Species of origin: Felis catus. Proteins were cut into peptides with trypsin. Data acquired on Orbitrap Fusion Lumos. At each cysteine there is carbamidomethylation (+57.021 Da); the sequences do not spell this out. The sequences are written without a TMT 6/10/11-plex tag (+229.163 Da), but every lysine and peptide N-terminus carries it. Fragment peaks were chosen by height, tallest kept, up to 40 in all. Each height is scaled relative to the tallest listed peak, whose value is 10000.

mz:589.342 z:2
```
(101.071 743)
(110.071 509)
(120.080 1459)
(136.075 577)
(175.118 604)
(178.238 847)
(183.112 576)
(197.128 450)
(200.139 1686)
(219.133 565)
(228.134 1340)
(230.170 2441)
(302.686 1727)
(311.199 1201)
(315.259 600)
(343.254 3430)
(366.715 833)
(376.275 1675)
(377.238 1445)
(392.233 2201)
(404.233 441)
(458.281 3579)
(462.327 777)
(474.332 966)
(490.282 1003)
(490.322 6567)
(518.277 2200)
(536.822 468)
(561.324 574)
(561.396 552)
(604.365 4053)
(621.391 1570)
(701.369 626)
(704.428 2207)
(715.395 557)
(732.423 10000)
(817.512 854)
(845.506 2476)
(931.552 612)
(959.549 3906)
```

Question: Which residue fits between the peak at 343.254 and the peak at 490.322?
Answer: The distance between the peaks is 147.068, which fits the residue mass of phenylalanine (F), 147.068.

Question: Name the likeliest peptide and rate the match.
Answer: LFNQINIS, very strong

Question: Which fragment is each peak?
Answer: 732.42 (b4), 490.32 (b2), 604.37 (b3), 959.55 (b6), 343.25 (b1), 845.51 (b5), 230.17 (intact tag), 704.43 (a4), 200.14 (int(IN-CO)), 120.08 (imm(F)), 228.13 (int(IN)), 817.51 (a5), 462.33 (a2), 101.07 (imm(Q)), 931.55 (a6), 315.26 (a1), 219.13 (y2), 715.40 (b4-NH3)